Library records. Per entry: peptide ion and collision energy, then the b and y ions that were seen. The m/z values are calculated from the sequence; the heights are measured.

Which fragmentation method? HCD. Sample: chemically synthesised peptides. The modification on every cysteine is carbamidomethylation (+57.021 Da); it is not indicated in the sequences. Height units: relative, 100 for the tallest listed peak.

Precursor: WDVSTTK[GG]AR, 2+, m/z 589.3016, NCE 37
175.119 18 y1
246.156 10 y2
302.114 48 b2
401.182 3 b3
488.294 9 y3
589.342 29 y4
690.389 35 y5
777.421 100 y6
876.490 63 y7
991.517 51 y8

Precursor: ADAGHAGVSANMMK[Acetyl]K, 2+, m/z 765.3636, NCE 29
147.113 27 y1
187.071 7 b2
317.218 78 y2
448.259 32 y3
452.189 71 b5
476.218 5 b11^2
523.226 64 b6
579.299 15 y4
580.247 24 b7
608.302 62 y11^2
636.813 19 y12^2
672.332 84 y13^2
679.316 39 b8
693.342 8 y5
729.845 7 y14^2
764.379 7 y6
766.348 13 b9
837.385 7 b10
851.411 58 y7
950.480 24 y8
951.428 33 b11
1007.501 100 y9
1078.538 90 y10
1082.468 33 b12
1213.509 39 b13
1215.597 8 y11
1383.614 16 b14

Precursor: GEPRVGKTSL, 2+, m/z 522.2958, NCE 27
132.102 2 y1
187.071 12 b2
219.134 16 y2
320.182 6 y3
413.233 14 b8^2
429.264 100 y8^2
440.225 3 b4
456.749 17 b9^2
493.785 1 y9^2
505.298 2 y5
539.294 2 b5
596.315 3 b6
604.366 1 y6
724.410 22 b7
825.458 9 b8
857.520 18 y8

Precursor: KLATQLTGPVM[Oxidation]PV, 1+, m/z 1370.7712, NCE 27
362.174 10 y3
542.330 7 b5
558.296 16 y5
615.317 30 y6
655.414 35 b6
716.365 19 y7
756.461 77 b7
813.483 62 b8
829.449 11 y8
910.536 4 b9
957.507 6 y9
1009.604 80 b10
1156.639 100 b11
1253.692 5 b12

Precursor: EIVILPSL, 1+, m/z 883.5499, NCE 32
219.134 4 y2
243.134 33 b2
316.187 44 y3
342.202 100 b3
429.271 13 y4
455.286 49 b4
568.370 3 b5

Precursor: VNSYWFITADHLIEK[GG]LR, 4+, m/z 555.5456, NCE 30
175.119 3 y1
214.119 4 b2
288.203 3 y2
301.151 3 b3
464.214 2 b4
474.940 2 y11^3
511.809 10 y7^2
530.341 4 y3
569.322 7 y8^2
604.841 19 y9^2
650.293 9 b5
655.365 100 y10^2
659.383 11 y4
711.907 39 y11^2
772.468 15 y5
785.441 15 y12^2
797.362 8 b6
878.481 3 y13^2
885.552 12 y6
1022.611 2 y7

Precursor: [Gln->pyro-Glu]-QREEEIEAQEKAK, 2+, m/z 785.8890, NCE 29
147.113 8 y1
218.150 35 y2
268.140 9 b2
346.245 27 y3
397.183 4 b3
449.201 4 b7^2
475.287 13 y4
484.720 4 b8^2
526.226 9 b4
603.346 4 y5
613.270 3 b10^2
655.268 17 b5
674.383 17 y6
677.318 3 b11^2
712.836 100 b12^2
768.352 25 b6
803.426 10 y7
897.395 37 b7
916.510 6 y8
968.432 21 b8
1045.552 5 y9
1096.491 32 b9
1174.595 2 y10
1225.533 47 b10
1303.638 3 y11
1353.628 19 b11
1424.665 3 b12

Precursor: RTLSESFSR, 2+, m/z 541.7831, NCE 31
175.119 66 y1
258.156 3 b2
262.151 4 y2
371.240 4 b3
409.219 4 y3
454.727 9 b8^2
458.272 3 b4
496.251 60 y4
587.315 54 b5
625.294 4 y5
674.347 39 b6
712.326 23 y6
821.415 50 b7
825.410 35 y7
908.447 60 b8
926.458 100 y8

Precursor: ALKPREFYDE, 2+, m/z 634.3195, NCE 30
148.060 9 y1
185.128 8 b2
263.087 13 y2
421.748 2 b7^2
426.151 2 y3
503.279 4 b8^2
542.259 34 y8^2
560.793 20 b9^2
598.801 5 y9^2
695.420 3 b6
842.488 7 b7
858.363 2 y6
955.416 100 y7
1005.552 9 b8
1083.510 24 y8
1120.579 7 b9

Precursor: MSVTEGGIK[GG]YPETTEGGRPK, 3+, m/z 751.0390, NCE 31
219.080 23 b2
244.166 2 y2
318.148 5 b3
419.196 5 b4
423.227 3 y8^2
514.310 23 y5
536.275 23 y10^2
617.807 6 y11^2
643.352 13 y6
738.876 14 y12^2
744.400 18 y7
795.418 6 y13^2
823.928 6 y14^2
845.448 25 y8
852.439 23 y15^2
916.961 10 y16^2
967.484 31 y17^2
974.490 11 y9
1017.019 8 y18^2
1017.503 10 b9
1060.535 10 y19^2
1071.543 100 y10
1180.567 4 b10
1234.606 33 y11
1476.744 6 y12

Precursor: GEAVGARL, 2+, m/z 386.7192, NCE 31
132.102 2 y1
187.071 72 b2
258.108 29 b3
258.169 2 y5^2
288.203 2 y2
321.172 2 b7^2
359.240 5 y3
416.262 100 y4
515.330 46 y5
586.367 76 y6

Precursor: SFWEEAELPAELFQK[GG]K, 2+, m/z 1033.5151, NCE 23
147.113 1 y1
235.108 1 b2
389.251 3 y2
421.187 4 b3
517.309 4 y3
550.230 6 b4
664.378 5 y4
679.272 7 b5
750.309 9 b6
758.904 1 y12^2
777.462 4 y5
823.425 5 y13^2
879.352 29 b7
906.504 3 y6
916.465 13 y14^2
960.462 2 b15^2
977.541 2 y7
992.436 35 b8
1074.594 100 y8
1089.489 1 b9
1187.678 23 y9
1289.568 2 b11
1316.721 12 y10
1387.758 12 y11
1402.652 1 b12
1516.801 6 y12
1549.721 1 b13
1645.843 2 y13

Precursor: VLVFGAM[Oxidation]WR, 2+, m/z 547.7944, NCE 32
175.119 4 y1
213.160 100 b2
312.228 13 b3
361.198 3 y2
392.184 11 y6^2
441.718 1 y7^2
508.234 3 y3
579.271 5 y4
636.292 49 y5
783.361 62 y6
882.429 36 y7
995.513 3 y8

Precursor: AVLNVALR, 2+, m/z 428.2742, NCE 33
171.113 30 b2
175.119 46 y1
284.197 4 b3
288.203 9 y2
343.221 2 y6^2
359.240 24 y3
398.240 5 b4
458.309 27 y4
572.352 68 y5
685.436 100 y6
784.504 3 y7